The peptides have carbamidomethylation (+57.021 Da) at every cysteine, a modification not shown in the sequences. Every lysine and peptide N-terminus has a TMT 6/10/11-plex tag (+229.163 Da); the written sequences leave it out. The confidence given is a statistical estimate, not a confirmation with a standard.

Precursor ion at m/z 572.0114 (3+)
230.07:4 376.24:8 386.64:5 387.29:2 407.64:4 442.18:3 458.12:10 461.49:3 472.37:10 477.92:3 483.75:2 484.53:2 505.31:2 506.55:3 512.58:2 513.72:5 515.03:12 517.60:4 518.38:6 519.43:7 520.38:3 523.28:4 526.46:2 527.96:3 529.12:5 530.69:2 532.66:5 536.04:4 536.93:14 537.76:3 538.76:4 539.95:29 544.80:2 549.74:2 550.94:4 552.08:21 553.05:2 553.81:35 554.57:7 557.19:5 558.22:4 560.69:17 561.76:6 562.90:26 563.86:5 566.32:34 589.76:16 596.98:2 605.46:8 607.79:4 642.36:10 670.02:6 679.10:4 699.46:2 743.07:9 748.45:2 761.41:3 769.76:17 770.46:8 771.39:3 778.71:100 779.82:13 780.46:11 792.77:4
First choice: KAREEHEK, 0.99
Mods: only the fixed ones; Theoretical neutral mass: 1713.0142 Da; Cleavages seen: 4 of 7; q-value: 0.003
Ions assigned:
376.24  y_1
472.37  b_4++
505.31  y_2
536.93  b_5++
566.32  p-H2O+++
642.36  y_3

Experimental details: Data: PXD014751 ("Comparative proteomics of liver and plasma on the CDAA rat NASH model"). Species: Rattus norvegicus. Proteins were proteolysed with trypsin. MS/MS on Orbitrap Fusion Lumos, fragmentation by CID. Fragment tolerance: 0.5 m/z.